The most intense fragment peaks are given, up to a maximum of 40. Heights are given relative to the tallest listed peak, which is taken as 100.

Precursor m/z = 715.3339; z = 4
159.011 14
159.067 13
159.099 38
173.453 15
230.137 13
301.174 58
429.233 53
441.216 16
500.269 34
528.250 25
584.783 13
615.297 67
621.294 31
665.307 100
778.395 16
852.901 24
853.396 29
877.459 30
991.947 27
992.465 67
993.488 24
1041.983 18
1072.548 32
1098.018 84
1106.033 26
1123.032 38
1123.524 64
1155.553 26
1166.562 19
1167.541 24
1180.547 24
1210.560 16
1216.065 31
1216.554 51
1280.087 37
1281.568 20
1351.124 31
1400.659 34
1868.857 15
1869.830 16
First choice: IM[Oxidation]YSHLVDYFPEYDGPQRDAQAAR, probability 99%
Monoisotopic mass: 2857.3130 Da
Precursor error: -2.3 ppm
Share of listed intensity explained: 70%
Backbone bonds with an ion: 13 of 23
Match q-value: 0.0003
Neutral mass: 2857.306 Da
Ions assigned:
159.011 14 ?
159.067 13 ?
159.099 38 z1
173.453 15 ?
230.137 13 z2
301.174 58 z3
429.233 53 z4
441.216 16 c3
500.269 34 z5
528.250 25 c4
584.783 13 z11 2+
615.297 67 z6
621.294 31 ?
665.307 100 c5
778.395 16 c6
852.901 24 z15 2+
853.396 29 z15 2+ isotope
877.459 30 c7
991.947 27 z17 2+
992.465 67 ?
993.488 24 ?
1041.983 18 ?
1072.548 32 ?
1098.018 84 z19 2+
1106.033 26 ?
1123.032 38 c18 2+
1123.524 64 c18 2+ isotope
1155.553 26 c9
1166.562 19 z20 2+
1167.541 24 ?
1180.547 24 c19 2+
1210.560 16 ?
1216.065 31 c20 2+
1216.554 51 ?
1280.087 37 c21 2+
1281.568 20 ?
1351.124 31 c23 2+
1400.659 34 ?
1868.857 15 z16+H
1869.830 16 ?

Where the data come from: Biological source: Mus musculus. Experimental condition: run type: fraction series; strain: C57BL/6; material: hippocampus; extract: synaptosome fraction; treatment: DSSO cross-linking; fraction: SCX fraction 17. The protein sample was treated with trypsin for digestion. The fragmentation method was ETD, and the measurements were made on LTQ Orbitrap Elite.